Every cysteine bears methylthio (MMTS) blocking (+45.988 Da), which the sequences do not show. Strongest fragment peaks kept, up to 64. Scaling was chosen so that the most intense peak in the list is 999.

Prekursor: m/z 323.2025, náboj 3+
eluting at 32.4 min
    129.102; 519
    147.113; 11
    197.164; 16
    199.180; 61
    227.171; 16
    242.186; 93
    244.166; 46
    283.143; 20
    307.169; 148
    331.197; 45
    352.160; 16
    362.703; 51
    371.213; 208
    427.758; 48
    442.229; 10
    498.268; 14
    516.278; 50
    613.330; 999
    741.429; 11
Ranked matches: {"IIKHSELK": "good"}
Modifications: none; Elemental formula: C44H78N12O12; Calculated mass: 966.5862 Da; Bonds covered: 4 of 7
Peak identities:
129.102 y1-H2O
147.113 y1
199.180 a2
242.186 y2-H2O
307.169 y5(2+)
362.703 y6-NH3(2+)
371.213 y6(2+)
427.758 y7(2+)
613.330 y5
741.429 y6

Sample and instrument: Material from Paramecium triaurelia was analysed. The sample: strain: 51; material: whole cells; time: about 1.5 h before onset of autogamy; extract: anti-FLAG immunoprecipitation. Proteins were cut into peptides with trypsin. Acquisition instrument: LTQ Orbitrap Elite.